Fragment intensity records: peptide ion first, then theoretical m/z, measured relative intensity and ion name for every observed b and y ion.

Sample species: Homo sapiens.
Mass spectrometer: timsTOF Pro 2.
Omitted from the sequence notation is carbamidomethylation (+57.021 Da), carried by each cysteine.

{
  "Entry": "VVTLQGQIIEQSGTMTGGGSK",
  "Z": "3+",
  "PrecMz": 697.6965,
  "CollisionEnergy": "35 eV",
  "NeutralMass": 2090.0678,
  "peaks": [[300.1918, 455, "b3"], [348.1878, 307, "y4"], [405.2092, 427, "y5"], [413.2758, 268, "b4"], [505.7322, 373, "y11²⁺"], [506.2569, 629, "y6"], [541.3344, 580, "b5"], [598.3559, 245, "b6"], [626.7955, 416, "y13²⁺"], [637.2974, 71, "y7"], [726.4145, 675, "b7"], [738.3451, 194, "y8"], [775.8776, 367, "y16²⁺"], [795.3665, 999, "y9"], [839.4985, 327, "b8"], [839.9069, 171, "y17²⁺"], [882.3986, 421, "y10"], [946.9728, 373, "y19²⁺"], [952.5826, 336, "b9"], [1010.4572, 259, "y11"], [1081.6252, 148, "b10"], [1139.4998, 28, "y12"]]
}

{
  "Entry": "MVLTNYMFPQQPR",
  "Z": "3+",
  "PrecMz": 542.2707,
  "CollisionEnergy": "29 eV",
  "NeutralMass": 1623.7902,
  "peaks": [[313.1745, 517, "y5²⁺"], [344.2002, 231, "b3"], [400.2303, 349, "y3"], [445.2479, 314, "b4"], [528.2889, 402, "y4"], [625.3416, 999, "y5"], [722.3542, 322, "b6"], [772.4100, 217, "y6"], [903.4506, 302, "y7"]]
}

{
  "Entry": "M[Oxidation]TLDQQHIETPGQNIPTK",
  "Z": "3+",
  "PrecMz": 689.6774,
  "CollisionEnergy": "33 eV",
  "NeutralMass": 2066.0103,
  "peaks": [[249.0904, 558, "b2"], [345.2133, 320, "y3"], [427.7402, 999, "y8²⁺"], [435.6924, 470, "b7²⁺"], [477.2014, 243, "b4"], [478.2640, 275, "y9²⁺"], [556.7557, 486, "b9²⁺"], [572.3402, 341, "y5"], [599.3273, 365, "y11²⁺"], [605.2599, 270, "b5"], [607.2795, 373, "b10²⁺"], [700.3988, 164, "y6"], [733.3185, 71, "b6"], [748.3459, 447, "b13²⁺"], [757.4203, 161, "y7"], [795.9153, 206, "y14²⁺"], [805.3674, 312, "b14²⁺"], [853.4288, 470, "y15²⁺"], [854.4730, 293, "y8"], [861.9094, 235, "b15²⁺"], [870.3774, 185, "b7"], [909.9709, 394, "y16²⁺"], [955.5208, 307, "y9"], [960.4947, 299, "y17²⁺"], [1084.5634, 367, "y10"], [1112.5040, 130, "b9"]]
}

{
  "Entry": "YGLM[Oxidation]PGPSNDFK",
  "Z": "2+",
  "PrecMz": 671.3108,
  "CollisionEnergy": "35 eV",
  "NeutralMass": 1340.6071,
  "peaks": [[221.0921, 510, "b2"], [294.1812, 265, "y2"], [334.1761, 469, "b3"], [481.2115, 751, "b4"], [578.2643, 248, "b5"], [635.2858, 386, "b6"], [707.3359, 446, "y6"], [764.3574, 302, "y7"], [861.4101, 999, "y8"], [1008.4455, 660, "y9"], [1178.5510, 295, "y11"]]
}

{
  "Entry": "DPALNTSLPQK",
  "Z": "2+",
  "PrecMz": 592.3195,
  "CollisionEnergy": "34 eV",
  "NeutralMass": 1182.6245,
  "peaks": [[284.1241, 607, "b3"], [372.2242, 509, "y3"], [397.2082, 176, "b4"], [485.3082, 415, "y4"], [572.3402, 340, "y5"], [612.2988, 153, "b6"], [673.3879, 389, "y6"], [699.3308, 421, "b7"], [787.4308, 999, "y7"], [812.4149, 333, "b8"], [900.5149, 346, "y8"], [971.5520, 212, "y9"]]
}

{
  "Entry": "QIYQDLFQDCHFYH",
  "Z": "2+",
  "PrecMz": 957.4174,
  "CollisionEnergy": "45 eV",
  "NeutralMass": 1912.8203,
  "peaks": [[466.2085, 607, "y3"], [533.2719, 999, "b4"], [648.2988, 653, "b5"], [878.3250, 569, "y6"], [908.4512, 983, "b7"], [1006.3836, 492, "y7"], [1153.4520, 269, "y8"], [1381.5630, 792, "y10"]]
}

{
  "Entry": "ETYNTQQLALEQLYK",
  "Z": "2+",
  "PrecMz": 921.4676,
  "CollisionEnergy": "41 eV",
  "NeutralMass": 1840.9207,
  "peaks": [[310.1761, 843, "y2"], [423.2602, 549, "y3"], [508.2038, 768, "b4"], [551.3188, 762, "y4"], [609.2515, 745, "b5"], [680.3614, 728, "y5"], [737.3101, 531, "b6"], [793.4454, 479, "y6"], [864.4825, 508, "y7"], [865.3687, 519, "b7"], [977.5666, 566, "y8"], [1105.6252, 999, "y9"], [1162.5739, 554, "b10"], [1233.6837, 624, "y10"], [1448.7744, 733, "y12"]]
}

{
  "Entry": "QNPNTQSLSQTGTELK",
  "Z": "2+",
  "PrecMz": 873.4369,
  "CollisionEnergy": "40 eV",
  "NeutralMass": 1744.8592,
  "peaks": [[243.1088, 620, "b2"], [260.1969, 738, "y2"], [389.2395, 927, "y3"], [454.2045, 888, "b4"], [547.3086, 790, "y5"], [555.2521, 646, "b5"], [648.3563, 895, "y6"], [683.3107, 575, "b6"], [776.4149, 999, "y7"], [863.4469, 516, "y8"], [883.4268, 581, "b8"], [976.5309, 438, "y9"], [1063.5630, 542, "y10"], [1191.6216, 738, "y11"], [1199.5651, 450, "b11"], [1292.6692, 470, "y12"]]
}

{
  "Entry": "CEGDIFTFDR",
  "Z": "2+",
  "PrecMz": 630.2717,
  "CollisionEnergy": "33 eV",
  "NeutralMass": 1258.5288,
  "peaks": [[290.0805, 727, "b2"], [290.1459, 528, "y2"], [437.2143, 570, "y3"], [462.1289, 759, "b4"], [538.2620, 335, "y4"], [575.2130, 513, "b5"], [685.3304, 999, "y5"], [798.4145, 549, "y6"], [913.4414, 664, "y7"], [970.4629, 706, "y8"], [1099.5055, 58, "y9"]]
}

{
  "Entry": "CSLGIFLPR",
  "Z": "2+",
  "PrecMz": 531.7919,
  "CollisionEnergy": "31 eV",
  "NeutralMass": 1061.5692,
  "peaks": [[248.0699, 234, "b2"], [272.1717, 165, "y2"], [361.1540, 140, "b3"], [385.2558, 213, "y3"], [418.1755, 240, "b4"], [531.2595, 264, "b5"], [532.3242, 261, "y4"], [645.4083, 107, "y5"], [702.4297, 999, "y6"], [815.5138, 439, "y7"], [902.5458, 118, "y8"]]
}

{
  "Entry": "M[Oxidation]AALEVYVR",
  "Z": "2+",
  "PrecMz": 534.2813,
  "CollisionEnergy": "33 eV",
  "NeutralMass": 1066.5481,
  "peaks": [[219.0798, 270, "b2"], [274.1874, 103, "y2"], [290.1169, 319, "b3"], [403.2010, 35, "b4"], [437.2507, 480, "y3"], [532.2436, 237, "b5"], [536.3191, 819, "y4"], [631.3120, 143, "b6"], [665.3617, 917, "y5"], [778.4457, 999, "y6"], [794.3753, 125, "b7"], [849.4829, 883, "y7"], [920.5200, 193, "y8"]]
}

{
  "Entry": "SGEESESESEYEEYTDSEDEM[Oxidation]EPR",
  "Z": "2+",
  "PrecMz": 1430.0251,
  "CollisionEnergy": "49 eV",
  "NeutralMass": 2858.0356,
  "peaks": [[401.2143, 999, "y3"], [490.1780, 624, "b5"], [677.2923, 643, "y5"], [835.2952, 580, "b8"], [921.3618, 599, "y7"], [1008.3939, 493, "y8"]]
}

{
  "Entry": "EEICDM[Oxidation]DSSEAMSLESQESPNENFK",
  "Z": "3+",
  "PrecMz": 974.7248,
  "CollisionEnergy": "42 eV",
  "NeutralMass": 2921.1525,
  "peaks": [[259.0925, 999, "b2"], [482.7222, 223, "y8²⁺"], [532.2072, 445, "b4"], [748.3624, 459, "y6"], [835.3945, 272, "y7"], [1179.5277, 463, "y10"]]
}